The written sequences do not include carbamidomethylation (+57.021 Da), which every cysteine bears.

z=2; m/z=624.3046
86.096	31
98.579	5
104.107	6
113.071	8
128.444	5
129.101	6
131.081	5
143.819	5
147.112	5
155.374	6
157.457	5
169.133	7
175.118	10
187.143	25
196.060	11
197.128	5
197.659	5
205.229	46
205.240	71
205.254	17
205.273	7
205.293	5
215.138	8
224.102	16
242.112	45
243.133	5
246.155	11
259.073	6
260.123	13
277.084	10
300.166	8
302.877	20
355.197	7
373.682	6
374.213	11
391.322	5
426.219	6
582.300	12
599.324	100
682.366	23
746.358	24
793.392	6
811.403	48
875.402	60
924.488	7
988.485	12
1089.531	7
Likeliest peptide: ASTIEM(ox)PQQAR, probability 99%
PTMs: oxidation on M6
Molecular formula: C50H86N16O19S
Intensity explained: 62%
Cleavages seen: 8 of 10
Protein: Phospholamban (Pln, P61014)
Organism: Mus musculus
Neutral mass: 1246.595 Da
Order taken from the database: A1-S2, P7-Q8
Fragment annotation:
86.096	31 "Imm-L/I"
98.579	5 "unknown"
104.107	6 "unknown"
113.071	8 "unknown"
128.444	5 "unknown"
129.101	6 "unknown"
131.081	5 "a2"
143.819	5 "unknown"
147.112	5 "unknown"
155.374	6 "unknown"
157.457	5 "unknown"
169.133	7 "unknown"
175.118	10 "y1"
187.143	25 "internal-TI-CO"
196.060	11 "unknown"
197.128	5 "internal-TI-H2O"
197.659	5 "unknown"
205.229	46 "unknown"
205.240	71 "unknown"
205.254	17 "unknown"
205.273	7 "unknown"
205.293	5 "unknown"
215.138	8 "internal-TI"
224.102	16 "unknown"
242.112	45 "b3-H2O"
243.133	5 "internal-IE"
246.155	11 "y2"
259.073	6 "internal-EM(ox)-H2O"
260.123	13 "b3"
277.084	10 "internal-EM(ox)"
300.166	8 "y5²⁺"
302.877	20 "unknown"
355.197	7 "b4-H2O"
373.682	6 "y6²⁺"
374.213	11 "y3"
391.322	5 "unknown"
426.219	6 "unknown"
582.300	12 "y5-NH3"
599.324	100 "y5"
682.366	23 "unknown"
746.358	24 "y6"
793.392	6 "unknown"
811.403	48 "y7-CH4SO"
875.402	60 "y7"
924.488	7 "y8-CH4SO"
988.485	12 "y8"
1089.531	7 "y9"

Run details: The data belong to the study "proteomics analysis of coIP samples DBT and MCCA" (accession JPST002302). Source species: Mus musculus. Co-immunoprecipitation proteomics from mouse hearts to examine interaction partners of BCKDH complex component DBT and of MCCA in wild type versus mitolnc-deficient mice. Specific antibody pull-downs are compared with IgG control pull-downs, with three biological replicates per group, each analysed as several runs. Sample details: genotype: wild type; treatment: anti-DBT antibody pull-down. Enzyme used for proteolysis: trypsin. Instrument = Q Exactive; fragmentation = HCD.